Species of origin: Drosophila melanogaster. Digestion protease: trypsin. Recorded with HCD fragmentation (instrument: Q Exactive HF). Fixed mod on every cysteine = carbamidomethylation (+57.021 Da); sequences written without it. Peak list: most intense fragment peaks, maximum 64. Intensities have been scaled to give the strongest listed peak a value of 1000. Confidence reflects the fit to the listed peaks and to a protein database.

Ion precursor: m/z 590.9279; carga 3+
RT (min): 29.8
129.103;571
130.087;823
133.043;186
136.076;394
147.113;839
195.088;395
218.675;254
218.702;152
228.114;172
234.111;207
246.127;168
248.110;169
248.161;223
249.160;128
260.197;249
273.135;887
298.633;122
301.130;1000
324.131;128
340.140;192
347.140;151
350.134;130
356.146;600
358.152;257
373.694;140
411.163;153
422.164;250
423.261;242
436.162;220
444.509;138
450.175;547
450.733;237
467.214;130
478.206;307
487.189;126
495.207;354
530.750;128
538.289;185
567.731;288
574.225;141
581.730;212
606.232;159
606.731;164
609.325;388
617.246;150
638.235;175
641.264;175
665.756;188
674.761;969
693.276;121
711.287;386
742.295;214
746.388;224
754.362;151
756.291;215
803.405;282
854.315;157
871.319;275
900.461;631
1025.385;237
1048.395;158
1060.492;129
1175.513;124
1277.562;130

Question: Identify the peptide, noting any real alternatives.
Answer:
  HYGHTDCPGHADYIK: 99%

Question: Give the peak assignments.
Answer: 147.113: y1 | 260.197: y2 | 423.261: y3 | 538.289: y4 | 609.325: y5 | 746.388: y6 | 373.694: y6 2+ | 803.405: y7 | 900.461: y8 | 450.733: y8 2+ | 1060.492: y9 | 530.750: y9 2+ | 1175.513: y10 | 301.130: b2 | 358.152: b3 | 495.207: b4 | 248.110: b4 2+ | 298.633: b5 2+ | 711.287: b6 | 356.146: b6 2+ | 871.319: b7 | 436.162: b7 2+ | 1025.385: b9 | 581.730: b10 2+ | 617.246: b11 2+ | 674.761: b12 2+ | 756.291: b13 2+ | 129.103: y1-H2O | 130.087: y1-NH3 | 340.140: b3-H2O | 693.276: b6-H2O | 347.140: b6-H2O 2+ | 665.756: b12-H2O 2+ | 273.135: a2 | 467.214: a4 | 195.088: int(GH) | 324.131: int(HAD) | 350.134: int(ADY) | 411.163: int(GHTD) | 478.206: int(PGHAD) | 641.264: int(PGHADY) | 133.043: immonium C(cam) | 136.076: immonium Y